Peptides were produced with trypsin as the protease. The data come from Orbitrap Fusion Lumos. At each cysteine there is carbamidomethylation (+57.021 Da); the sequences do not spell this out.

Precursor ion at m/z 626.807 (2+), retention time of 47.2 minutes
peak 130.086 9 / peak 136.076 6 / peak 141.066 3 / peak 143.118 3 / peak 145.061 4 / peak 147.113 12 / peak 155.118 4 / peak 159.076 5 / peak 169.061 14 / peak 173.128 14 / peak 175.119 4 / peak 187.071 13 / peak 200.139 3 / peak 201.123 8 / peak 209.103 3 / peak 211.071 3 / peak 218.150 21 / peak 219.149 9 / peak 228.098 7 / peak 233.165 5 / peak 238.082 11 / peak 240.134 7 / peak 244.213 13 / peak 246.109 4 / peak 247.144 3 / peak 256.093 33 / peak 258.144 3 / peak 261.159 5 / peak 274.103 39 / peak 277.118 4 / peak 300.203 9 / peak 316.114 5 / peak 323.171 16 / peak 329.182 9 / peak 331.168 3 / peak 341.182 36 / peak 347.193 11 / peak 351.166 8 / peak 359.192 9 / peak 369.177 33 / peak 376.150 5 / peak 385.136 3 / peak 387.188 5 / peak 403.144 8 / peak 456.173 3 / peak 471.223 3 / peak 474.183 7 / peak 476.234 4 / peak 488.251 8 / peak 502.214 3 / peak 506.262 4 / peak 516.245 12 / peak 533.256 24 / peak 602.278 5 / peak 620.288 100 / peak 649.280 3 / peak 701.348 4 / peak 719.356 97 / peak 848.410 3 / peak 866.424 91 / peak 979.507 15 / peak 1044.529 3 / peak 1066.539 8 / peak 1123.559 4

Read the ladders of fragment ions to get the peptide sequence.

Precursor at m/z 626.807 and 2+, hence neutral mass 1251.599 Da.

y series, C-terminal end first, starting from the mass of water plus a proton (19.018):
y1 147.113: +128.095 = K
y2 218.150: +71.037 = A
y3 347.193: +129.043 = E
y4 476.234: +129.041 = E
y5 533.256: +57.022 = G
y6 620.288: +87.032 = S
y7 719.356: +99.068 = V
y8 866.424: +147.068 = F
y9 979.507: +113.083 = L/I
y10 1066.539: +87.032 = S
y11 1123.559: +57.020 = G
Spacing between the final y ion and MH+: 129.05 = E

b ladder, starting at 1.007 for a proton, read from the N-terminus:
b(n) 187.071: +186.064 = maybe W, or A + D, or E + G; order not shown
b(n) 274.103: +87.032 = S
b(n) 387.188: +113.085 = L/I

EGSLFVSGEEAK is the matched peptide, and its calculated mass is 1251.598 Da. These steps cannot tell L from I.

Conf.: very strong, 99%
What each peak is: y1-NH3 130.086; GS internal 145.061; y1 147.113; a2 159.076; b2-H2O 169.061; b2 187.071; y2-H2O 200.139; y2-NH3 201.123; y2 218.150; FV-CO internal 219.149; LF-CO internal 233.165; GSL-H2O internal 240.134; a3 246.109; FV internal 247.144; b3-H2O 256.093; GSL internal 258.144; LF internal 261.159; b3 274.103; GEE internal 316.114; y3-H2O 329.182; y3 347.193; a4 359.192; b4-H2O 369.177; b4 387.188; SGEE internal 403.144; y4 476.234; b5-H2O 516.245; y5 533.256; y6-H2O 602.278; y6 620.288; y7-H2O 701.348; y7 719.356; y8-H2O 848.410; y8 866.424; y9 979.507; y10 1066.539; y11 1123.559